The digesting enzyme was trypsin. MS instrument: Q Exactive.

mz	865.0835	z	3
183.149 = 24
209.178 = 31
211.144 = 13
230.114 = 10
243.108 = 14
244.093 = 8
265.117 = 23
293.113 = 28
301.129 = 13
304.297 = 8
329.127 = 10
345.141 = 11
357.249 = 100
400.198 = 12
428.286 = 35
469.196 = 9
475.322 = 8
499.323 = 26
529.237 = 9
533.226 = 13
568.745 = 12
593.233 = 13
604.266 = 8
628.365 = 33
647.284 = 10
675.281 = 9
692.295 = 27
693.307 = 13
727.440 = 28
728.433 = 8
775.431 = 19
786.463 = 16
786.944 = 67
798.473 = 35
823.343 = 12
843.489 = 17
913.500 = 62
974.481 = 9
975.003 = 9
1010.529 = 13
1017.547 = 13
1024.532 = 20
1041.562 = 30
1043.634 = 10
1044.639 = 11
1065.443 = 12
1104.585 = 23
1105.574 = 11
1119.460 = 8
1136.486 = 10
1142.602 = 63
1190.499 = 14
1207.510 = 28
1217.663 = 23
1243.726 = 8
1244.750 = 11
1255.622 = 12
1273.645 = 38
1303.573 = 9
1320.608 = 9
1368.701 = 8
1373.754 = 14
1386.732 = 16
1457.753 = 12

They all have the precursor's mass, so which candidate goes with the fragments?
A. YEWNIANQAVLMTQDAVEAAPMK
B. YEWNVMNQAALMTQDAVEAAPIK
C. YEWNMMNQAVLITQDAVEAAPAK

B

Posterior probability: 99%
Peak identities: 183.149: int(PI-CO), 211.144: int(PI), 230.114: int(TQ), 243.108: int(NQ), 244.093: int(QD), 265.117: a2+, 293.113: b2+, 301.129: int(WN), 345.141: int(TQD), 357.249: y3+, 400.198: int(WNV), 428.286: y4+, 499.323: y5+, 529.237: int(EWNV), 593.233: b4+, 628.365: y6+, 675.281: b5-NH3+, 692.295: b5+, 727.440: y7+, 798.473: y8+, 823.343: b6+, 913.500: y9+, 1024.532: y10-NH3+, 1041.562: y10+, 1065.443: b8+, 1119.460: b9-NH3+, 1136.486: b9+, 1142.602: y11+, 1190.499: b10-NH3+, 1207.510: b10+, 1255.622: y12-H2O+, 1273.645: y12+, 1303.573: b11-NH3+, 1320.608: b11+, 1368.701: y13-H2O+, 1386.732: y13+, 1457.753: y14+